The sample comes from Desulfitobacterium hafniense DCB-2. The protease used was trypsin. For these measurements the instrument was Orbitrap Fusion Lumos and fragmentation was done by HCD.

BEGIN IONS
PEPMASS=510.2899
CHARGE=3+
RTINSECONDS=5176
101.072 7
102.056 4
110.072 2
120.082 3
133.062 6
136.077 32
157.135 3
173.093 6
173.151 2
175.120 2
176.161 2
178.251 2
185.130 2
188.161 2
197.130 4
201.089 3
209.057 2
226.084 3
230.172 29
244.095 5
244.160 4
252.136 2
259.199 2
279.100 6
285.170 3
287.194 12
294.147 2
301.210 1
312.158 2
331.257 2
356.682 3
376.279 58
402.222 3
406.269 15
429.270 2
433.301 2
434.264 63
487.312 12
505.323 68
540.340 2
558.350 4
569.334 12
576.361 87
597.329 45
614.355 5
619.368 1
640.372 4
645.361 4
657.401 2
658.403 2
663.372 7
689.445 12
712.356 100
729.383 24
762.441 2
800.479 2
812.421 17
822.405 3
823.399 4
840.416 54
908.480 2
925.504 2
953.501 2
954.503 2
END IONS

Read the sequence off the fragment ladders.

A precursor at m/z 510.2899 with charge 3+ means a neutral mass of 1527.848 Da.

Here is the y series, read from the C-terminus and starting from water plus a proton (19.018):
y1 376.279: +357.261 = K(+229.16)
y2 505.323: +129.044 = E
y3 576.361: +71.038 = A
y4 689.445: +113.084 = L/I
The whole peptide (MH+) lies 839.41 above the last y ion, matching a stretch of undetermined residues

Here is the b series, read from the N-terminus and starting from a proton (1.007):
b1 287.194: +286.187 = G with the terminal +229.16
b2 434.264: +147.070 = F
b3 597.329: +163.065 = Y
b4 712.356: +115.027 = D
b5 840.416: +128.060 = Q
b6 953.501: +113.085 = L/I
How far from the last b ion to MH+ minus water? 557.34 = a stretch of undetermined residues

The peptide matched here is [TMT6plex]-GFYDQLAEK[TMT6plex]; its mass is calculated as 1527.834 Da. The mass differences alone cannot distinguish L from I.

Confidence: almost certain
What each peak is:
| m/z | ion |
|---|---|
| 101.072 | Q immonium |
| 102.056 | E immonium |
| 120.082 | F immonium |
| 136.077 | Y immonium |
| 157.135 | int(LA-CO) |
| 173.093 | int(AE-CO) |
| 185.130 | int(LA) |
| 201.089 | int(AE) |
| 230.172 | cleaved tag |
| 244.095 | int(DQ) |
| 244.160 | y2-H2O++ |
| 259.199 | a1 |
| 279.100 | int(YD) |
| 287.194 | b1 |
| 376.279 | y1 |
| 406.269 | a2 |
| 434.264 | b2 |
| 487.312 | y2-H2O |
| 505.323 | y2 |
| 558.350 | y3-H2O |
| 569.334 | a3 |
| 576.361 | y3 |
| 597.329 | b3 |
| 689.445 | y4 |
| 712.356 | b4 |
| 800.479 | y5-NH3 |
| 812.421 | a5 |
| 822.405 | b5-H2O |
| 840.416 | b5 |
| 925.504 | a6 |
| 953.501 | b6 |
| 954.503 | b6 isotope |